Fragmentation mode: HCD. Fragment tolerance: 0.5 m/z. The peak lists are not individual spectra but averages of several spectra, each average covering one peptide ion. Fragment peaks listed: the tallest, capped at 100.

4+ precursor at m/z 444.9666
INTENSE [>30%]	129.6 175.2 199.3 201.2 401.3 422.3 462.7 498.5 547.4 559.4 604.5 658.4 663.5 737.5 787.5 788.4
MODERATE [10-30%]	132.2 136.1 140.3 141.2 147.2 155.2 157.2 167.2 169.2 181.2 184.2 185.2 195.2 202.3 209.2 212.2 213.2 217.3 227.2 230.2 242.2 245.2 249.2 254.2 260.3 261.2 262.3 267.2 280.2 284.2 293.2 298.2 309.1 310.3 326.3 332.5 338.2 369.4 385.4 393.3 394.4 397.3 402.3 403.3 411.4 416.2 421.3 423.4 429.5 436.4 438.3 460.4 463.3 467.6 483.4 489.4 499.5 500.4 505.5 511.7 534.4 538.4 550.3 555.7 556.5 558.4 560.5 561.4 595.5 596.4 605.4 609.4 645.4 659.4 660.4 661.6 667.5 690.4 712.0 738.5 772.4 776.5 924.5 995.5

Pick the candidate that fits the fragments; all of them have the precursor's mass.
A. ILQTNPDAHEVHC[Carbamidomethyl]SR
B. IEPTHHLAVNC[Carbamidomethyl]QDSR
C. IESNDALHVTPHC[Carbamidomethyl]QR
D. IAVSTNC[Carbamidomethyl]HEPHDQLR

A - ILQTNPDAHEVHC[Carbamidomethyl]SR.

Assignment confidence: 0.99
Peak identities: [(175.2, "y1"), (199.3, "a2"), (209.2, "b2-H2O"), (227.2, "b2"), (245.2, "y2-NH3"), (262.3, "y2"), (422.3, "y3"), (423.4, "y3 13C"), (438.3, "b4-H2O"), (462.7, "y7++"), (498.5, "y8++"), (559.4, "y4"), (604.5, "y10++"), (658.4, "y5"), (659.4, "y5 13C"), (667.5, "b6"), (712.0, "y12++"), (787.5, "y6"), (788.4, "y6 13C"), (924.5, "y7"), (995.5, "y8")]